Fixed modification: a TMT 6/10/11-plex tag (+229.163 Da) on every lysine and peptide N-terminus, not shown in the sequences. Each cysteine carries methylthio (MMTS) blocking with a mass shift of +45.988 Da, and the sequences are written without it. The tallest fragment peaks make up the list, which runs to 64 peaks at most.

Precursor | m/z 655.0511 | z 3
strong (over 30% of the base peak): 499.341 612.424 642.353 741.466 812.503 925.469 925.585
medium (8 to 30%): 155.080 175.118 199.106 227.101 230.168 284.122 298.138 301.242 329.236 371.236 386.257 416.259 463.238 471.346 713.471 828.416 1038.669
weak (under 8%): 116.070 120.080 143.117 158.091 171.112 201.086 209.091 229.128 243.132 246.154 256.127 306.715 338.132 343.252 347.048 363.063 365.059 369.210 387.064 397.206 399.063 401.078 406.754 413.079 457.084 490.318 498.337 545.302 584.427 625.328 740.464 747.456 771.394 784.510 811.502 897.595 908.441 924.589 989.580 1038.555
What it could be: {"VGLLEALLPGQ(+0.98)PEAVAR": "99%"}
Modified residues: deamidation on Q11
Molecular formula: C86[13C]4H152N21[15N]O26
Explained intensity: 88%
Cleavages seen: 15 of 16
Observed mass: 1962.131 Da
Residues the ladder does not order: A14-V15
Fragment ions:
  143.117 internal GL-CO
  155.080 internal PG
  158.091 y1-NH3
  171.112 internal GL
  175.118 y1
  199.106 internal Q(+0.98)P-CO
  201.086 internal EA
  227.101 internal Q(+0.98)P
  229.128 y2-NH3
  230.168 cleaved tag
  243.132 internal LE
  246.154 y2
  284.122 internal PGQ(+0.98)
  298.138 internal PEA
  301.242 a1
  329.236 b1
  386.257 b2
  397.206 internal LPGQ(+0.98)
  416.259 y4
  463.238 y9++
  471.346 a3
  499.341 b3
  545.302 y5
  584.427 a4
  612.424 b4
  625.328 y6-NH3
  642.353 y6
  713.471 a5
  741.466 b5
  771.394 y7
  784.510 a6
  812.503 b6
  828.416 y8
  897.595 a7
  908.441 y9-NH3
  925.469 y9
  925.585 b7
  1038.555 y10
  1038.669 b8

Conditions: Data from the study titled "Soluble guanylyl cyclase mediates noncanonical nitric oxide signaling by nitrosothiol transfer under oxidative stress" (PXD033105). The study's record names Mus musculus and Rattus norvegicus. Proteolysis: trypsin. The peptides were measured on Q Exactive HF.